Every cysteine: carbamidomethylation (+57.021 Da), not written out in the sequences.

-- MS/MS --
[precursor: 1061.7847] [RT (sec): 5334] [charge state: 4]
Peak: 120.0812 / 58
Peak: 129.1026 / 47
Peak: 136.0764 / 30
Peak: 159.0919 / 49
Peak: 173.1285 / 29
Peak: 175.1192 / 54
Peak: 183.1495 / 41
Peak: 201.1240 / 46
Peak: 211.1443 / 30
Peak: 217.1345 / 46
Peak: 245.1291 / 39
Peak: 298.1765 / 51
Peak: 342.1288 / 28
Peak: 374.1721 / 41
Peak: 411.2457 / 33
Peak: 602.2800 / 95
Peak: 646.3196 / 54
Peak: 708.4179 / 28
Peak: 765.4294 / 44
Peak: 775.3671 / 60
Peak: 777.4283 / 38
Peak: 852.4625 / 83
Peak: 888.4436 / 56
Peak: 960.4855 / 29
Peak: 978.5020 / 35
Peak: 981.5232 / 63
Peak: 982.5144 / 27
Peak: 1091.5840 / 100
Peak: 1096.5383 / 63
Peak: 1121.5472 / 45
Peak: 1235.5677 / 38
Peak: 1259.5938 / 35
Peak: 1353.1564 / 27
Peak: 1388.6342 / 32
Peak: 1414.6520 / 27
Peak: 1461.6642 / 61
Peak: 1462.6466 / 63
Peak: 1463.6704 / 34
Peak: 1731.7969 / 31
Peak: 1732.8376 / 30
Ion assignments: 175.1192 y1; 411.2457 y3; 708.4179 y6; 765.4294 y7; 852.4625 y8; 981.5232 y9; 1096.5383 y10; 1259.5938 y11; 1388.6342 y12; 1731.7969 y15; 777.4283 b6; 978.5020 b9; 1091.5840 b10; 960.4855 b9-H2O; 173.1285 int. SI-CO; 201.1240 int. SI; 298.1765 int. PSI; 120.0812 Imm-F; 136.0764 Imm-Y; 159.0919 Imm-W
Possible peptides:
1. KYSVWIGGSILASLSTFQQM[Oxidation]WISKQEYDESGPSIVHR, probable
Modifications: oxidation on M20 | Chemical formula: C192H291N49O58S | Intensity explained: 51% | Precursor neutral mass: 4243.110 Da | Order taken from the database: K1-I6, G7-S9, L11-I22, S23-Q25, P32-I34, V35-H36

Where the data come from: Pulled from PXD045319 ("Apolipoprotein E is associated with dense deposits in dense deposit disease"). Organism of origin: Homo sapiens. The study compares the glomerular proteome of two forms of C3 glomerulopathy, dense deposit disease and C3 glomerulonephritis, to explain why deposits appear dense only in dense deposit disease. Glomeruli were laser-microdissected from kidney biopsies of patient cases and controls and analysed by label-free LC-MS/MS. Sample conditions: material: laser-microdissected glomeruli (FFPE kidney biopsy). Digestion was done with trypsin.